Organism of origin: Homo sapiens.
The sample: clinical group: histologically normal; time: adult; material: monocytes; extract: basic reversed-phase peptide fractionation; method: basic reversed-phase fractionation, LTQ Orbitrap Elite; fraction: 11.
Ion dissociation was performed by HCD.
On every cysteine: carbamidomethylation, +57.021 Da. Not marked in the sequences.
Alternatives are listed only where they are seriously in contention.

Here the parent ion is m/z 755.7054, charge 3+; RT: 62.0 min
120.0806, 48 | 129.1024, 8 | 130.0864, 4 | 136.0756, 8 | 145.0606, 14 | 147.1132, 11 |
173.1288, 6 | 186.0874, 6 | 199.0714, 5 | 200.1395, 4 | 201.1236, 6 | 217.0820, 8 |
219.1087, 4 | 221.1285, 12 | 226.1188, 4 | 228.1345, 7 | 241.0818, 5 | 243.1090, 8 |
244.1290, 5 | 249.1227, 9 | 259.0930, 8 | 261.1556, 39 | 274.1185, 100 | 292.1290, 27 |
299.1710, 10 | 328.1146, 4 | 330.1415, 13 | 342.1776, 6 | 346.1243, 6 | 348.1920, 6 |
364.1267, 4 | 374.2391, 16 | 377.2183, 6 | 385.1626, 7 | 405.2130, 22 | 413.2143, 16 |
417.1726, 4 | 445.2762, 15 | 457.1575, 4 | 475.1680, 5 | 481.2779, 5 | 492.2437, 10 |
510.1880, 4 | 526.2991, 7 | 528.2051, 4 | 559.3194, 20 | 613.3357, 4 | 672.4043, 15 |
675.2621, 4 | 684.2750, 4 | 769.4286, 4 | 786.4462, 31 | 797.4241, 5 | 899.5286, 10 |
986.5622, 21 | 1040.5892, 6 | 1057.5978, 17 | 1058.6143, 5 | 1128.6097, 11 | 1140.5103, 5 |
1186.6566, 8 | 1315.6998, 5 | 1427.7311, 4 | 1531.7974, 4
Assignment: [Carbamyl]-TFLSGGQSEEEASINLNAINK
Assignment confidence: almost certain
Alternatives: none found
Mods: carbamylation on the N-terminus
Elemental formula: C95H153N27O37
Mass error: +1.0 ppm
From protein: Fructose-bisphosphate aldolase A (ALDOA, P04075)
Taxon: Homo sapiens
Measured neutral mass: 2264.094 Da
Assigned peaks: b2-H2O+ = 274.1185 | immonium F = 120.0806 | y2+ = 261.1556 | y7+ = 786.4462 | b2+ = 292.1290 | b3+ = 405.2130 | y9+ = 986.5622 | y5+ = 559.3194 | y10+ = 1057.5978 | int(NLNA) = 413.2143 | y3+ = 374.2391 | y6+ = 672.4043 | y4+ = 445.2762 | b1+ = 145.0606 | int(SGGQ) = 330.1415 | y1+ = 147.1132 | int(LNA) = 299.1710 | b4+ = 492.2437 | y8+ = 899.5286 | y1-H2O+ = 129.1024 | int(EE) = 259.0930 | int(SE) = 217.0820 | int(GGQ) = 243.1090 | int(IN) = 228.1345 | int(SEE) = 346.1243 | int(LS) = 201.1236 | int(GQ) = 186.0874 | int(LS-CO) = 173.1288 | int(NLN) = 342.1776 | a3+ = 377.2183 | int(FLS) = 348.1920 | y2-NH3+ = 244.1290 | int(EE-H2O) = 241.0818 | int(SEEE) = 475.1680 | int(SE-H2O) = 199.0714 | int(IN-CO) = 200.1395 | int(SEE-H2O) = 328.1146 | y1-NH3+ = 130.0864